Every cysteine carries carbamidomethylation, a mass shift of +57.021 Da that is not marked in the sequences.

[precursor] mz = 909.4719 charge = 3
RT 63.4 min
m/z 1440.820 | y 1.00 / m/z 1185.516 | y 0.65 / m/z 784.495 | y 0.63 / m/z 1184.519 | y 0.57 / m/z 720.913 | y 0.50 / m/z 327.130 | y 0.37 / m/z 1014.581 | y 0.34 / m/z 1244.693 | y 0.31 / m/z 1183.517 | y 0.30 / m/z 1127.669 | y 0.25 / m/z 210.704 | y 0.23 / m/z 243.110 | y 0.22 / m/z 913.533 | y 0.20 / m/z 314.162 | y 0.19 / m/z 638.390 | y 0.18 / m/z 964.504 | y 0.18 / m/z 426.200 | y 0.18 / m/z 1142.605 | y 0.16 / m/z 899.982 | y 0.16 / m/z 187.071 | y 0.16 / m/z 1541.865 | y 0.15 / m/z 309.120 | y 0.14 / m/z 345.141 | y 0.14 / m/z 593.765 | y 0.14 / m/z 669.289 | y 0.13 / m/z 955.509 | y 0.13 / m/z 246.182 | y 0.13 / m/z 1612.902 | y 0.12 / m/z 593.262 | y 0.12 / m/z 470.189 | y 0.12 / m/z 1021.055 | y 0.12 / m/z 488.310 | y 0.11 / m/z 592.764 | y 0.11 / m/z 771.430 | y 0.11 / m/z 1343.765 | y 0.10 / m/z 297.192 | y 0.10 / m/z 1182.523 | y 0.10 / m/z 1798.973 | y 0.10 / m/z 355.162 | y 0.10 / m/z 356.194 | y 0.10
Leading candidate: unidentified
Neutral mass: 2725.394 Da

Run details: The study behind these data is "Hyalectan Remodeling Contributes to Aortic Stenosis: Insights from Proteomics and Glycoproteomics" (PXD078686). Sample source (organism): Homo sapiens. Sample conditions: material: aortic valve leaflet; extract: 4 M guanidine hydrochloride extract (core matrisome), deglycosylated. enzyme=trypsin. Instrument used: Q Exactive HF. Fragmentation used: HCD.